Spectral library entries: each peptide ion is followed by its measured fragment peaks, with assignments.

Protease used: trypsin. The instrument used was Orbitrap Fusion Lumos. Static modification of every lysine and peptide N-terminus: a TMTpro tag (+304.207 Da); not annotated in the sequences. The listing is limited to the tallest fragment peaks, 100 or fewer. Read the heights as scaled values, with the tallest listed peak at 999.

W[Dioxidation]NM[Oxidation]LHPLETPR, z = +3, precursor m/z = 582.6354
110.071 262 Imm-H
183.149 33 int PL-CO
211.144 28 int PL
212.139 11
223.155 15
226.819 42
230.170 15
235.118 10 int HP
255.145 68 y2-NH3
272.172 49 y2
296.163 12
296.656 14
319.167 49
322.240 29
329.193 27
340.187 23 int PLE
356.192 18 y3-NH3
356.703 76 y6++
360.685 35
373.219 97 y3
392.684 110
403.230 16
416.226 24 y7-H2O++
425.232 44 y7++
441.235 39 int PLET
451.319 16
471.759 62
485.756 47
495.289 13 a1
502.261 81 y4
503.758 57
517.755 29 b5++
523.284 46 b1
561.304 144 prec-CH4SO+++
609.333 37 a2
615.345 112 y5
636.325 15
637.326 218 b2
668.372 67
692.369 49
694.391 37 y6-H2O
695.374 43 y6-NH3
712.398 999 y6
720.363 167 b3-CH4SO
762.891 29
763.892 41
784.361 147 b3
792.493 29
794.500 23
805.449 69
832.441 23
833.447 203 b4-CH4SO
849.457 150 y7
869.449 47 a4
897.445 105 b4
942.517 14
962.544 44 y8
970.508 19 b5-CH4SO
1045.579 20 y9-CH4SO
1159.615 16 y10-CH4SO
1422.842 12
1430.867 11
Estimated probability: 0.90